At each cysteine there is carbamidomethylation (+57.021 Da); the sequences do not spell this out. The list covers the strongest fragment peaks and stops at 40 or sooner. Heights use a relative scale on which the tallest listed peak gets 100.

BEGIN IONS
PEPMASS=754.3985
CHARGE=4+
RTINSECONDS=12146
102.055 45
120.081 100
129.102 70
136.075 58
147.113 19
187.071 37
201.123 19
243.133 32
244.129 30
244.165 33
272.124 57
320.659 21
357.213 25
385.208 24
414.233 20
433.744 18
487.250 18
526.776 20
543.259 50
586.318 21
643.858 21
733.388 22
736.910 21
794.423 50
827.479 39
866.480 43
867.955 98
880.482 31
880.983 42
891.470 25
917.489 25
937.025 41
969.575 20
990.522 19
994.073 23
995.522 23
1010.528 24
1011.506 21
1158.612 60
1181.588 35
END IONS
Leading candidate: M[Oxidation]PGQLPILEGEVFDSVKPGLSAFVDQPK [firm, 98%]
Modifications: oxidation on M1; Chemical formula: C137H216N32O42S; Protein match: Nucleoside diphosphate phosphatase ENTPD5 (ENTPD5, O75356); Measured neutral mass: 3013.565 Da; Order not shown by the fragments: M1-L5, P6-L8, G10-E11, S15-V16, P18-A22, D25-Q26
Annotation:
102.055 → imm. E
120.081 → imm. F
129.102 → y1-18
147.113 → y1
187.071 → internal EG
201.123 → internal LS
243.133 → internal LE
244.129 → y4^2+
244.165 → y2
487.250 → y4
543.259 → b5
586.318 → y5
643.858 → y12^2+
733.388 → y6
736.910 → y14^2+
794.423 → y15^2+
866.480 → b8
867.955 → y16^2+
917.489 → y17^2+
995.522 → b9
1010.528 → y19^2+
1158.612 → y11
1181.588 → b11

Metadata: Species sampled: Homo sapiens. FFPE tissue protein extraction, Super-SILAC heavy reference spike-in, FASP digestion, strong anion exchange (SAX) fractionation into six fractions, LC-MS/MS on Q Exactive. The sample: material: prostate tissue (FFPE radical prostatectomy); extract: whole cell protein extract, SAX fractionated; method: Super-SILAC spike-in reference, Q Exactive. Protease used: trypsin. The experiment used HCD for fragmentation.